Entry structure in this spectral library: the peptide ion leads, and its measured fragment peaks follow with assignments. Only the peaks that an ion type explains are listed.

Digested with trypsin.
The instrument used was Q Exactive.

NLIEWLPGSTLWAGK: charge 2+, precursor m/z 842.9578
129.103	34	y1-18
147.113	28	y1
159.092	188	Imm-W
186.124	21	y2-18
199.181	26	int. LI-28
200.140	809	a2
204.134	100	y2
215.139	37	int. TL
224.103	21	int. PGS-18
227.175	32	int. LI
228.134	777	b2
242.114	39	int. PGS
243.134	133	int. IE
272.176	45	int. WL-28
275.172	122	y3
288.135	21	int. EW-28
298.119	40	int. EW-18
300.172	39	int. WL
313.224	54	a3
316.129	81	int. EW
323.208	50	b3-18
324.191	62	b3-17
341.219	512	b3
343.161	50	int. PGST
356.222	29	int. LIE
401.219	28	y8-18^2+
411.202	28	int. IEW-18
429.212	143	int. IEW
442.268	20	a4
453.235	50	b4-17
456.246	106	int. PGSTL
458.749	31	y9^2+
461.251	268	y4
470.262	233	b4
472.259	20	int. TLWA
542.296	33	int. LIEW
574.336	69	y5
628.346	50	a5
638.331	32	b5-18
639.316	58	b5-17
642.326	111	int. PGSTLW
656.341	122	b5
675.383	42	y6
752.392	32	b6-17
762.416	31	y7
769.425	70	b6
819.436	51	y8
898.481	49	y9-18
916.490	999	y9
1029.575	167	y10
1215.654	88	y11
1326.684	17	y12-18
1344.700	90	y12
1457.781	26	y13
1458.783	27	y13 iso1
Confidence: 0.99

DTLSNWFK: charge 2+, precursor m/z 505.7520
120.081	999	Imm-F
129.102	242	y1-18
130.087	168	y1-17
147.113	277	y1
159.092	352	Imm-W
189.087	715	a2
199.072	213	b2-18
217.082	351	b2
276.170	55	y2-18
294.181	372	y2
297.156	46	int. LSN-18
312.154	100	b3-18
315.166	122	int. LSN
388.161	250	int. SNW
480.261	173	y3
501.248	50	int. LSNW
594.307	129	y4
681.336	784	y5
776.414	45	y6-18
794.422	424	y6
Confidence: 0.99

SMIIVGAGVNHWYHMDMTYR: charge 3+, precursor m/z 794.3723
104.053	83	Imm-M
110.072	193	Imm-H
136.076	197	Imm-Y
159.091	167	Imm-W
175.119	256	y1
185.165	291	int. IV-28
186.087	65	int. GAG
191.085	444	a2
199.180	250	int. II-28
213.160	208	int. IV
217.136	58	int. MI-28
219.080	999	b2
227.176	217	int. II
228.135	90	int. VGA
245.131	53	int. MI
252.109	71	int. NH
285.155	52	int. VGAG
332.164	738	b3
338.180	52	y2
445.249	154	b4
570.271	302	y4
685.300	78	y5
720.303	122	y10^2+
816.334	142	y6
855.363	150	y13^2+
890.888	135	y14^2+
910.887	151	y15-17^2+
919.401	636	y15^2+
953.394	272	y7
960.426	150	y16-17^2+
968.935	503	y16^2+
1016.963	59	y17-17^2+
1025.478	231	y17^2+
1082.012	82	y18^2+
1082.507	119	y18^2+ iso1
1116.462	389	y8
1302.541	314	y9
1439.584	76	y10
1553.641	68	y11
Confidence: 0.99

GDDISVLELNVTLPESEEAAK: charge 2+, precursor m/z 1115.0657
129.102	38	y1-18
147.113	41	y1
173.056	31	b2
187.108	46	int. SV
200.140	25	y2-18
201.123	72	y2-17
209.092	82	int. PE-18
213.159	26	int. VL
218.150	38	y2
227.103	42	int. PE
228.135	34	int. LN
229.119	30	int. DI
243.133	77	int. LE
282.182	69	int. ISV-18
288.083	174	b3
289.187	67	y3
298.140	45	int. DIS-18
300.191	42	int. ISV
314.135	29	int. PES
316.152	29	int. DIS
357.177	25	int. ELN
373.172	76	a4
401.166	119	b4
418.229	93	y4
429.233	43	int. SVLE
443.180	46	int. PESE
456.246	27	int. ELNV
460.206	32	a5
470.189	71	b5-18
488.197	82	b5
547.273	34	y5
559.271	35	a6
572.223	87	int. PESEE
587.268	92	b6
634.305	142	y6
635.317	35	y12-18^2+
643.259	117	int. PESEEA
672.356	27	a7
682.340	46	b7-18
700.353	52	b7
811.379	58	b8-18
829.392	78	b8
842.386	57	y8-18
860.401	999	y8
924.469	35	b9-18
942.477	48	b9
973.485	203	y9
1074.533	409	y10
1155.591	54	b11
1173.602	155	y11
1270.621	28	y12-17
1287.644	276	y12
1400.731	174	y13
1511.747	25	y14-18
1512.759	27	y14-18 iso1
1529.776	152	y14
1642.850	136	y15
Confidence: 0.99

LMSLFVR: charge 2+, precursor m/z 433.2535
104.053	92	Imm-M
112.088	15	Imm-R-17
120.081	303	Imm-F
158.092	57	y1-17
173.129	61	int. SL-28
175.119	303	y1
201.124	96	int. SL
217.137	448	a2
219.080	18	int. MS
219.150	45	int. FV-28
233.166	17	int. LF-28
245.132	67	b2
247.146	41	int. FV
257.162	80	y2-17
261.159	21	int. LF
274.188	42	y2
314.153	39	b3-18
332.165	34	b3
348.193	90	int. SLF
404.231	88	y3-17
421.257	136	y3
447.262	14	int. SLFV
534.342	97	y4
603.362	29	y5-18
604.352	23	y5-17
621.373	999	y5
734.402	68	y6-18
752.413	298	y6
Confidence: 0.99